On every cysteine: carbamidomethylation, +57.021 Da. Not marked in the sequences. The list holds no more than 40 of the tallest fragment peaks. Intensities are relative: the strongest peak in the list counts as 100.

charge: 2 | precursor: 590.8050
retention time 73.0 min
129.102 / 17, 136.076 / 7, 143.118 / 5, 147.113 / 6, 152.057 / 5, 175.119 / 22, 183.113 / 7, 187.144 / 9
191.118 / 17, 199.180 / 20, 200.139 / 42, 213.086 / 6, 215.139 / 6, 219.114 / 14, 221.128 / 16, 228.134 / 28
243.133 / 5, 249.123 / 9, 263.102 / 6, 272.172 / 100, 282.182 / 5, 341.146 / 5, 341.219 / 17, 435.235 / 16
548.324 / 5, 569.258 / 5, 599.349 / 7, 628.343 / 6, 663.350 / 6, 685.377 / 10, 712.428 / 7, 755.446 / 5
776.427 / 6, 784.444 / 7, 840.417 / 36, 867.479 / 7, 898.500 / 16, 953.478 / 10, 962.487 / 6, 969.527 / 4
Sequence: FAGELEIVM[Oxidation]R
Conf.: 85%
Molecular formula: C52H85N13O16S | Calculated monoisotopic mass: 1179.5958 Da | Explained intensity: 18% | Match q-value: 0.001 | Neutral mass: 1179.595 Da | Order taken from the database: F1-A2, G3-E4, E6-M9
Peak assignments:
175.12	y1
191.12	a2
219.11	b2
599.35	y5-CH4SO
663.35	y5
776.43	y6
898.50	y8-CH4SO
962.49	y8

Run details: Species of origin: Cupriavidus metallidurans CH34. Recorded for this sample: medium: Tris-buffered mineral salt medium with sodium gluconate. The digesting enzyme was trypsin. Spectra from Orbitrap Exploris 480, fragmentation method HCD.